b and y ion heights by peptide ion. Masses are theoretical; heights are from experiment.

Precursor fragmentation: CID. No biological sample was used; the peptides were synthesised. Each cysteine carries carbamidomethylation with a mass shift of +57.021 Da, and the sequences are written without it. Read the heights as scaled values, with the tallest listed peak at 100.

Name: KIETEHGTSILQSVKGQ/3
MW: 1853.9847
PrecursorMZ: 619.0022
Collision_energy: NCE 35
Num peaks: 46
186.118 1 b3++
204.098 2 y2
216.134 1 y4++
242.186 5 b2
301.163 1 b5++
323.680 1 y6++
332.193 12 y3
369.693 4 b6++
371.229 6 b3
380.222 5 y7++
398.203 5 b7++
431.261 17 y4
448.727 7 b8++
472.277 9 b4
480.280 3 y9++
492.243 13 b9++
518.293 47 y5
530.803 17 y10++
548.785 45 b10++
559.314 11 y11++
601.319 61 b5
605.327 65 b11++
646.352 22 y6
669.357 26 b12++
692.365 4 y13++
712.873 12 b13++
738.378 13 b6
742.889 18 y14++
759.436 38 y7
762.407 24 b14++
795.400 8 b7
807.410 31 y15++
826.454 18 b15++
854.965 100 b16++
863.952 78 y16++
872.520 5 y8
896.447 3 b8
959.552 7 y9
983.479 4 b9
1060.600 2 y10
1096.563 5 b10
1117.621 2 y11
1209.647 3 b11
1254.680 1 y12
1337.706 1 b12
1523.806 1 b14

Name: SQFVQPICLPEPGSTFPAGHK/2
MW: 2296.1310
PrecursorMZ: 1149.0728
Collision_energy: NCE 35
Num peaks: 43
341.193 1 y3
363.166 6 b3
412.230 1 y4
462.235 5 b4
509.283 11 y5
564.278 1 y11++
590.293 5 b5
612.804 1 y12++
656.352 3 y6
669.346 2 y13++
687.346 2 b6
749.361 1 y14++
757.399 2 y7
800.430 6 b7
805.903 1 y15++
844.431 5 y8
854.430 20 y16++
901.453 2 y9
918.459 5 y17++
960.461 7 b8
967.993 8 y18++
998.505 68 y10
1041.527 17 y19++
1073.545 31 b9
1076.020 5 b20++
1105.557 4 y20++
1127.548 4 y11
1170.598 1 b10
1224.601 100 y12
1299.640 21 b11
1337.685 23 y13
1396.693 1 b12
1453.714 1 b13
1497.715 31 y14
1540.746 2 b14
1610.800 5 y15
1641.794 2 b15
1707.852 89 y16
1788.863 7 b16
1835.911 4 y17
1885.915 1 b17
1934.979 1 y18
1956.952 2 b18

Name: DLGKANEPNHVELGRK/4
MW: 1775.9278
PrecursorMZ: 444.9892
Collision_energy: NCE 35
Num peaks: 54
147.113 1 y1
152.111 1 y2++
201.459 12 y5+++
229.118 4 b2
234.482 1 y6+++
237.163 2 y4++
243.140 1 b5++
280.168 1 y7+++
286.140 1 b3
300.161 1 b6++
301.685 1 y5++
303.214 1 y2
318.182 1 y8+++
350.533 4 y9+++
359.509 1 b10+++
360.235 1 y3
364.682 1 b7++
392.532 1 b11+++
393.547 1 y10+++
413.209 1 b8++
414.235 1 b4
419.748 1 y7++
431.562 1 y11+++
470.230 1 b9++
473.241 1 b13+++
473.319 1 y4
476.770 1 y8++
485.272 1 b5
492.248 1 b14+++
497.939 1 y13+++
516.946 100 y14+++
525.296 6 y9++
538.760 1 b10++
544.281 1 b15+++
554.641 1 y15+++
588.294 1 b11++
589.817 1 y10++
599.315 1 b6
602.362 1 y5
646.839 1 y11++
652.815 1 b12++
682.357 2 y12++
701.430 1 y6
709.357 1 b13++
728.357 1 b7
737.868 1 b14++
746.405 1 y13++
815.918 1 b15++
825.410 1 b8
831.458 1 y15++
838.489 1 y7
939.453 1 b9
1076.512 1 b10
1178.628 1 y10

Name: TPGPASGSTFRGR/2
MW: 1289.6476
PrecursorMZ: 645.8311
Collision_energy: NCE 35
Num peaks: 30
199.108 1 b2
232.140 3 y2
256.129 1 b3
353.182 1 b4
362.198 1 y6++
388.242 1 y3
390.709 1 y7++
424.219 1 b5
434.225 2 y8++
469.744 1 y9++
511.251 1 b6
518.270 31 y10++
530.265 1 b11++
535.310 2 y4
546.781 100 y11++
558.775 2 b12++
568.273 6 b7
595.307 35 y12++
655.305 1 b8
723.390 2 y6
756.352 1 b9
780.411 5 y7
867.443 5 y8
903.421 1 b10
938.480 1 y9
1035.533 3 y10
1059.522 3 b11
1092.554 4 y11
1116.543 3 b12
1189.607 1 y12

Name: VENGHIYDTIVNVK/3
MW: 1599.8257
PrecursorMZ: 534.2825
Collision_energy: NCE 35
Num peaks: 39
180.616 1 y3++
229.118 30 b2
230.150 3 y4++
246.181 1 y2
269.124 1 b5++
286.692 4 y5++
325.666 5 b6++
337.216 5 y6++
343.161 4 b3
360.224 7 y3
394.729 1 y7++
400.183 1 b4
407.198 8 b7++
459.293 80 y4
464.712 25 b8++
476.261 3 y8++
515.235 15 b9++
537.242 3 b5
571.777 11 b10++
572.377 35 y5
601.332 15 y10++
621.312 7 b11++
629.843 10 y11++
650.326 7 b6
673.424 21 y6
678.333 46 b12++
727.867 2 b13++
751.386 100 y13++
788.451 22 y7
813.389 5 b7
928.416 8 b8
951.515 13 y8
1029.464 13 b9
1064.599 3 y9
1142.548 1 b10
1201.658 1 y10
1241.616 1 b11
1258.679 1 y11
1355.659 1 b12

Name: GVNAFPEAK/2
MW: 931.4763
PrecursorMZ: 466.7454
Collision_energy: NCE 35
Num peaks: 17
147.113 1 y1
157.097 13 b2
218.150 4 y2
271.140 15 b3
296.160 1 y5++
342.177 35 b4
347.193 1 y3
388.701 100 y7++
438.235 1 y8++
444.245 52 y4
489.246 25 b5
586.298 2 b6
591.314 67 y5
662.351 29 y6
715.341 4 b7
776.394 80 y7
786.378 5 b8

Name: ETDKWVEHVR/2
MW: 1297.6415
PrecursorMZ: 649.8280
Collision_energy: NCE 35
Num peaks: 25
231.098 1 b2
274.187 5 y2
320.182 1 y5++
330.653 1 b5++
346.124 2 b3
380.187 1 b6++
411.246 33 y3
413.222 5 y6++
474.219 4 b4
477.269 52 y7++
513.238 3 b8++
534.783 20 y8++
540.289 42 y4
562.772 2 b9++
585.307 29 y9++
639.357 54 y5
660.299 6 b5
759.367 7 b6
825.437 100 y6
888.410 9 b7
953.532 5 y7
1025.469 3 b8
1068.558 4 y8
1124.537 9 b9
1169.606 1 y9

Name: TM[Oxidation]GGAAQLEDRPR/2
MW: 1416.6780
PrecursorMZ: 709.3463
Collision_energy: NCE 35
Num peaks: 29
249.090 1 b2
272.172 17 y2
306.112 1 b3
363.133 1 b4
393.217 2 y6++
428.273 100 y3
434.170 1 b5
457.246 1 y7++
492.765 2 y8++
505.208 2 b6
528.283 2 y9++
543.300 17 y4
556.794 2 y10++
573.764 1 b11++
585.305 12 y11++
633.266 4 b7
658.822 13 y12++
672.342 3 y5
746.350 3 b8
785.426 2 y6
875.393 5 b9
913.485 1 y7
984.522 1 y8
990.420 40 b10
1055.559 1 y9
1112.581 1 y10
1146.521 5 b11
1169.602 1 y11
1243.574 1 b12

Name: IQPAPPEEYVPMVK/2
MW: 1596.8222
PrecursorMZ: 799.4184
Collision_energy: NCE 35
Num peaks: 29
242.150 3 b2
246.181 1 y2
339.203 1 b3
377.222 1 y3
410.240 4 b4
433.228 1 y7++
474.274 3 y4
507.293 1 b5
546.276 1 y9++
573.343 1 y5
594.802 24 y10++
604.345 1 b6
630.321 1 y11++
678.847 100 y12++
733.388 1 b7
736.406 1 y6
742.876 1 y13++
862.430 1 b8
865.449 1 y7
994.491 1 y8
1025.494 1 b9
1091.544 1 y9
1124.562 3 b10
1188.597 22 y10
1221.615 1 b11
1259.634 1 y11
1352.656 1 b12
1356.687 31 y12
1451.724 1 b13

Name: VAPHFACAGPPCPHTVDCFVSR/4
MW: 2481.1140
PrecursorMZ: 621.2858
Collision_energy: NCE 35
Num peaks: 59
175.119 1 y1
181.113 1 y3++
203.116 1 b4++
262.151 1 y2
268.166 1 b3
312.169 1 b6++
361.219 1 y3
374.178 2 y9+++
392.176 3 y6++
392.184 3 b7++
405.224 2 b4
427.703 4 b8++
456.213 11 b9++
459.873 1 y11+++
492.224 2 y12+++
492.234 2 y8++
500.561 1 b14+++
504.740 5 b10++
508.288 3 y4
534.243 3 b15+++
543.582 12 y14+++
552.293 2 b5
553.266 1 b11++
567.261 5 y15+++
567.266 5 b16+++
605.608 4 b17+++
609.290 10 y10++
620.604 1 y16+++
633.281 1 b12++
644.283 1 y17+++
668.318 2 y5
681.808 1 b13++
689.306 2 y11++
693.306 2 y18+++
707.975 1 b19+++
737.832 28 y12++
738.992 5 y19+++
740.997 3 b20+++
750.337 1 b14++
771.343 100 y20+++
783.345 3 y6
783.361 3 b7
786.358 57 y13++
800.861 1 b15++
814.869 21 y14++
850.388 10 y15++
850.395 10 b16++
854.398 4 b8
882.414 2 y7
907.909 1 b17++
911.419 13 b9
930.403 1 y16++
965.922 1 y17++
983.461 1 y8
1008.472 1 b10
1110.992 1 b20++
1120.520 1 y9
1156.511 1 y20++
1217.573 1 y10

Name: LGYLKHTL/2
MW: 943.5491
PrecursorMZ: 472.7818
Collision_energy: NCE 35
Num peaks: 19
171.113 5 b2
233.150 15 y2
249.655 1 y4++
288.181 1 b5++
306.197 2 y5++
334.176 17 b3
356.711 4 b6++
370.208 8 y3
387.729 27 y6++
407.235 62 b7++
416.240 100 y7++
447.260 7 b4
498.303 13 y4
575.355 4 b5
611.388 16 y5
712.414 6 b6
774.451 9 y6
813.462 8 b7
831.472 13 y7

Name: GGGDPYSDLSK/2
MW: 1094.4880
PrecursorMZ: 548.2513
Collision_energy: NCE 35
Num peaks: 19
172.072 3 b3
234.145 5 y2
275.148 1 y5++
287.099 46 b4
347.229 5 y3
384.151 3 b5
405.206 38 y7++
462.256 9 y4
462.719 9 y8++
491.230 4 y9++
519.741 3 y10++
634.247 3 b7
712.351 6 y6
749.274 3 b8
809.404 100 y7
862.358 5 b9
924.431 3 y8
949.390 4 b10
981.452 2 y9